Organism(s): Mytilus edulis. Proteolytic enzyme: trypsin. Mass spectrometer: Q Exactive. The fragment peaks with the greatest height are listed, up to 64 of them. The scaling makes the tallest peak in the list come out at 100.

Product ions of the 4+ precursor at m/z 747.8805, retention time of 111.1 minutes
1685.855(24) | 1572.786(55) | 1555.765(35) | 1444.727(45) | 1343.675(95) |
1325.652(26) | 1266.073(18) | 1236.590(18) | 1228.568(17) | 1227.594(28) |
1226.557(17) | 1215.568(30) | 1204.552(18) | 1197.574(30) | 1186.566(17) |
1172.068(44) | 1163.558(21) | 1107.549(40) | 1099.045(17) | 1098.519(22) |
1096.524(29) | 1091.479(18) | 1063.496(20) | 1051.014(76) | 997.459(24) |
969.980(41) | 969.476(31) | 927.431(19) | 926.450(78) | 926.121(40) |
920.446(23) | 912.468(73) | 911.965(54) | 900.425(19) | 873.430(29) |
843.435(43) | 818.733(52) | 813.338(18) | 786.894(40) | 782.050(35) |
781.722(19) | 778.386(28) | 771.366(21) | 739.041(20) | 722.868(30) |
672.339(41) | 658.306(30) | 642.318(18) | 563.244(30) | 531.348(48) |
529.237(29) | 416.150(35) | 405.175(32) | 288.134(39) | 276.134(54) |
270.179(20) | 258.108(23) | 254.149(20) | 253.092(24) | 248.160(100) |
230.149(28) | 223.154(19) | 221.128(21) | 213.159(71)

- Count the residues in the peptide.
  26 amino acid residues.

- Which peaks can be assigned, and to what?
  213.159 is b2; 230.149 is y2-H2O; 248.160 is y2; 253.092 is int. DH; 258.108 is int. QE; 270.179 is b3; 276.134 is int. FQ; 405.175 is int. FQE; 529.237 is int. IYDH; 531.348 is y5; 672.339 is y12++; 722.868 is y13++; 778.386 is y14-NH3++; 781.722 is b20+++; 782.050 is b20+++ iso1; 786.894 is y14++; 843.435 is y15++; 873.430 is y22+++; 911.965 is y16++; 912.468 is y16++ iso1; 926.121 is y24+++; 926.450 is y24+++ iso1; 969.476 is y17++; 969.980 is y17++ iso1; 1051.014 is y18++; 1099.045 is y19-NH3++; 1107.549 is y19++; 1163.558 is b20-NH3++; 1172.068 is b20++; 1227.594 is y21-NH3++; 1325.652 is y12-H2O; 1343.675 is y12; 1444.727 is y13; 1555.765 is y14-NH3; 1572.786 is y14; 1685.855 is y15

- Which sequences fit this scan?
  VLGTFQEIYDHIQTPEEERGDLAVTK - 0.99

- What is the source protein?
  SLC8A (MEDL_51639, A0A8S3U1S0), residues 275 to 300.

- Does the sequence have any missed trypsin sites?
  It contains 1, located after R19.

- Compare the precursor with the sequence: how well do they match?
  With a calculated m/z of 747.8792, the error comes to +1.8 ppm.

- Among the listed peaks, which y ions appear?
  y2, y5, y12, y13, y14, y15, y16, y17, y18, y19, y22 and y24.